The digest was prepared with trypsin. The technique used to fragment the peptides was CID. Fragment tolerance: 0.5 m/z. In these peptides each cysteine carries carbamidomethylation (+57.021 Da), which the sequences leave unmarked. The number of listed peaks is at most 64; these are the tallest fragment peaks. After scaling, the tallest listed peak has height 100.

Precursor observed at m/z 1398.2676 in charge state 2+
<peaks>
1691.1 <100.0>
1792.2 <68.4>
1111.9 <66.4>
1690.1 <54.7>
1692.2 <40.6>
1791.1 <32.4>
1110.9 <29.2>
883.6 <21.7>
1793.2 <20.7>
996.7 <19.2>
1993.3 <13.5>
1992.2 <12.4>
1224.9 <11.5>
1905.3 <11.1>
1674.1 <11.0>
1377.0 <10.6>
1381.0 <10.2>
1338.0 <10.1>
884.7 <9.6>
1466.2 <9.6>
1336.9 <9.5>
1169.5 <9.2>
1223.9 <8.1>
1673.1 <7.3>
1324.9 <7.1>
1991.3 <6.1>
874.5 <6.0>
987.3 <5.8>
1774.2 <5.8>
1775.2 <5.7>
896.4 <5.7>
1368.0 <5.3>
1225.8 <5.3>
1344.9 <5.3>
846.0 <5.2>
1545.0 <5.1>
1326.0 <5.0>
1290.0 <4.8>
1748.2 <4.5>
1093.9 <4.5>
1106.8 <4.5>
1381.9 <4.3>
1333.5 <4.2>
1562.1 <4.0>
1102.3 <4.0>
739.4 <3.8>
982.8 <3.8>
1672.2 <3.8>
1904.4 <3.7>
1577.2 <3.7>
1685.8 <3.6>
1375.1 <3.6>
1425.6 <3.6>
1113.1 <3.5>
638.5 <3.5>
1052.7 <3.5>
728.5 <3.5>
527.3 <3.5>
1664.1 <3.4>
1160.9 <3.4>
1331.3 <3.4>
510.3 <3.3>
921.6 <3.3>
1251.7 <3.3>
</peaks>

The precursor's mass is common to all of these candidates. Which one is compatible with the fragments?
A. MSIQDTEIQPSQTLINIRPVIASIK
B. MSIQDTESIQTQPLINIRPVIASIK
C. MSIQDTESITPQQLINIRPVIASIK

(C)
Number of matched b and y ions: 9 for A, 13 for B and 16 for C.

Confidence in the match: 0.99
Peak assignments: 874.5 = b8-H2O; 883.6 = y8; 884.7 = y8 iso1; 996.7 = y9; 1110.9 = y10; 1223.9 = y11; 1336.9 = y12; 1672.2 = y15-H2O; 1673.1 = y15-NH3; 1685.8 = b15; 1690.1 = y15; 1774.2 = y16-NH3; 1775.2 = y16-NH3 iso1; 1791.1 = y16; 1904.4 = y17; 1991.3 = y18